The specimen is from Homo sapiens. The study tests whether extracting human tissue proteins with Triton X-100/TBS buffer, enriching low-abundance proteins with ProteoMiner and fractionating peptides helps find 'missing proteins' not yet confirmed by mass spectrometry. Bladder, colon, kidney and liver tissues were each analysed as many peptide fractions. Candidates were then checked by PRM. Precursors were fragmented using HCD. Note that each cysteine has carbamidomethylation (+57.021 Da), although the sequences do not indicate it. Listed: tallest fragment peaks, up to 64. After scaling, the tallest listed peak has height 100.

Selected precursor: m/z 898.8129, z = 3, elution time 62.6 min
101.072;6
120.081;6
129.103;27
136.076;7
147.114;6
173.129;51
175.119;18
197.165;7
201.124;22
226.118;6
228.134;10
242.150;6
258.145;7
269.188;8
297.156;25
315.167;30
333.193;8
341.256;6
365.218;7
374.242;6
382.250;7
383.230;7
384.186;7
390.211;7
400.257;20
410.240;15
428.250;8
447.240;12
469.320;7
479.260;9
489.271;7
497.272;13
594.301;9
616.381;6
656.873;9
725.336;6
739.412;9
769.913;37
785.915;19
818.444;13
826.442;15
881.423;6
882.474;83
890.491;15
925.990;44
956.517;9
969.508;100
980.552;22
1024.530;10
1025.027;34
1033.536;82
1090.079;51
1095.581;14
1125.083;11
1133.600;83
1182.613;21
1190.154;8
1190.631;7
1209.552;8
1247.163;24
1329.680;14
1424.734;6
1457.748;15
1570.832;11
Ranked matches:
* SIGGLSLQSSPQPESLRPVNLTQER via the M+1 peak (confidence 0.90)
Molecular formula: C114H193N35O40; Explained intensity: 68%; Bonds covered: 13 of 24; Taxon: Homo sapiens; Residues whose order the peaks leave open: S1-I2, P11-Q12, P13-E14, S15-R17, P18-E24
Peak annotations:
969.508: y17++
882.474: y15++
1133.600: y20++
1033.536: y18++
173.129: a2
1090.079: y19++
925.990: y16++
769.913: y13++
1025.027: y18-NH3++
315.167: b4
297.156: b4-H2O
1247.163: y23++
201.124: b2
400.257: a5
175.119: y1
410.240: b5-H2O
497.272: b6-H2O
1125.083: y20-NH3++
228.134: internal-NL
956.517: y8
656.873: y11++
428.250: b5
258.145: b3
101.072: immonium Q
226.118: internal-PQ
242.150: internal-LQ